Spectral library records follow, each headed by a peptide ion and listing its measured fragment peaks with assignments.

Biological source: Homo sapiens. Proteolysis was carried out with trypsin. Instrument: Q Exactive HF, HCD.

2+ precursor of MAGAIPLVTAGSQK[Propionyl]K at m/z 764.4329
110.072 4
120.082 4
120.512 4
120.623 2
129.103 18 y1-18
136.076 5
140.107 23
147.113 5 y1
157.134 5
175.091 4 a2
175.119 7
183.150 7 internal IP-28
200.104 6 internal AGA
203.085 7 b2
211.145 8 internal IP
219.113 5
242.150 7 internal GAI
255.149 3
260.107 25 b3
267.119 3
268.168 2
271.148 4
272.164 2 internal VTA
285.193 8 internal QK[Propionyl]-28
288.204 4
303.152 20 a4
303.253 3
310.213 4 internal PLV
313.187 14 internal QK[Propionyl]
331.144 55 b4
331.236 5 y2
333.147 3
351.204 5
368.231 6
373.190 3
399.208 6
416.233 14 a5
428.293 4
444.229 9 b5
542.824 8 y10^2
546.330 5 y4
601.372 3
603.348 10 y5
664.339 18
674.386 10 y6
683.358 3
700.396 6
754.416 3
755.408 3
758.413 3 y7-17
771.466 3
775.434 20 y7
874.504 12 y8
893.471 4
938.538 4
956.497 8
971.509 2
987.574 6
988.565 3
1066.640 4
1067.627 3
1084.639 100 y10
1197.728 5 y11
1230.634 2
Confidence: 90%

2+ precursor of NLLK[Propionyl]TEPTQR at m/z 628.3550
101.718 2
129.102 4
130.098 2
136.076 2
140.107 48
155.118 3
157.135 6
159.092 9
175.119 14 y1
183.113 7
200.140 70 a2
211.109 2 b2-17
228.135 42 b2
244.166 3
268.168 2 internal K[Propionyl]T-18
282.182 4
286.178 2 internal K[Propionyl]T
298.213 14 internal LK[Propionyl]
303.231 5
313.224 2 a3
323.208 4 b3-18
324.192 3 b3-17
341.175 2
341.219 28 b3
358.246 3
359.242 3
399.261 3 internal LK[Propionyl]T
411.299 3 internal LLK[Propionyl]
412.255 3
415.219 2 internal K[Propionyl]TE
449.244 6 y7-18^2
449.739 2 y7-17^2
458.249 8 y7^2
484.253 6 y4-17
501.279 46 y4
505.786 6 y8-18^2
510.774 2
511.283 2
514.792 5 y8^2
525.345 4 b4
553.813 2
576.323 3
602.328 3
612.311 2 y5-18
618.329 2
619.336 3
630.321 21 y5
636.388 2
687.344 3
713.359 3 y6-18
714.352 2
731.370 100 y6
741.361 3
783.450 2
895.448 4
897.480 9 y7-18
915.491 80 y7
915.707 2
925.479 4
1010.567 3 y8-18
1013.551 2
1028.331 2
1028.577 48 y8
1151.642 2
Confidence: 90%

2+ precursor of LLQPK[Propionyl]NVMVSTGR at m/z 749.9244
104.053 2 imm M
110.072 4
120.081 6
127.175 4
129.103 17
130.087 2
136.076 3
140.107 26
147.113 5
157.134 4
171.113 2
175.120 9 y1
199.181 28 a2
200.141 2
201.124 2
217.138 6
227.176 16 b2
232.141 3 y2
242.151 7 internal LQ
244.166 4
245.132 2
254.187 3 internal PK[Propionyl]-28
270.146 3
282.183 8 internal PK[Propionyl]
283.182 2
286.142 2
299.172 2 internal K[Propionyl]N
303.229 5
333.191 3 y3
355.235 10 b3
393.214 4
396.228 4 internal PK[Propionyl]N
420.222 12 y4
466.306 2
495.295 3 internal PK[Propionyl]NV
500.282 4
519.289 8 y5
572.812 46 y10^2
606.330 8
627.836 32 y11-18^2
650.330 17 y6
675.864 2
725.402 2 internal PK[Propionyl]NVMV
734.357 3
746.414 2
799.401 5
825.528 2
826.528 2
850.961 4
863.445 22 y8
869.473 2
878.417 3
937.474 2
1001.042 3
1047.566 6 y9
1058.544 3
1067.524 2
1092.574 2
1127.580 3
1128.603 2
1144.618 100 y10
1255.650 4 y11-17
1272.673 6 y11
1315.699 2
Confidence: 90%